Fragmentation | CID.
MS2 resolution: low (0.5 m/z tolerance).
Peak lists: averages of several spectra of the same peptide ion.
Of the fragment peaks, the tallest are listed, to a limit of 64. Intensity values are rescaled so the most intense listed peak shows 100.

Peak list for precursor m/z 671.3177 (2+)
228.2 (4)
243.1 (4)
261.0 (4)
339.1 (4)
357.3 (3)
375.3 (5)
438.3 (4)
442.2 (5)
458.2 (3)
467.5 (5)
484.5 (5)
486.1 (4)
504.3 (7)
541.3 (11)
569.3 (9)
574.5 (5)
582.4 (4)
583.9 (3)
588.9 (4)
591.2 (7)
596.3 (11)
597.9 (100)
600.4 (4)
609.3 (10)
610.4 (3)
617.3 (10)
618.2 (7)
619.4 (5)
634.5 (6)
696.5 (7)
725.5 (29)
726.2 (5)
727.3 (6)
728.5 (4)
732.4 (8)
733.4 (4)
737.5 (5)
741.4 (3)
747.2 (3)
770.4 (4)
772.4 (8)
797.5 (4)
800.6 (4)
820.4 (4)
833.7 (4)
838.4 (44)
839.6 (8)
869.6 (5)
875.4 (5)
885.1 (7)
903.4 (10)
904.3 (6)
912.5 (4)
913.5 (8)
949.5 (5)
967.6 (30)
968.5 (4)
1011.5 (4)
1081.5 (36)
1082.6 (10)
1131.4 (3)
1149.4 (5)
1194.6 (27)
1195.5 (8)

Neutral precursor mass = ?
1340.621 Da, obtained as 2 × (m/z − 1.00728).

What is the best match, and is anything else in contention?
Q[-17.0265]RAQEELENLE, probability 99%

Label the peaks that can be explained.
243.1 y2-H2O, 339.1 b3, 375.3 y3, 504.3 y4, 541.3 b9++, 596.3 b5, 597.9 b10++, 600.4 y5-NH3, 617.3 y5, 725.5 b6, 820.4 b7-H2O, 838.4 b7, 839.6 b7 13C, 875.4 y7, 949.5 b8-H2O, 967.6 b8, 968.5 b8 13C, 1081.5 b9, 1082.6 b9 13C, 1194.6 b10, 1195.5 b10 13C

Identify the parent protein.
UPF0654 protein C11D3.01c (SPAC11D3.01c, Q10080), residues 69 to 79.

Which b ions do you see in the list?
b3, b5, b6, b7, b8, b9 and b10.

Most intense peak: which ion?
m/z 597.9 is b10++: the first 10 residues (QRAQEELENL), charge 2+.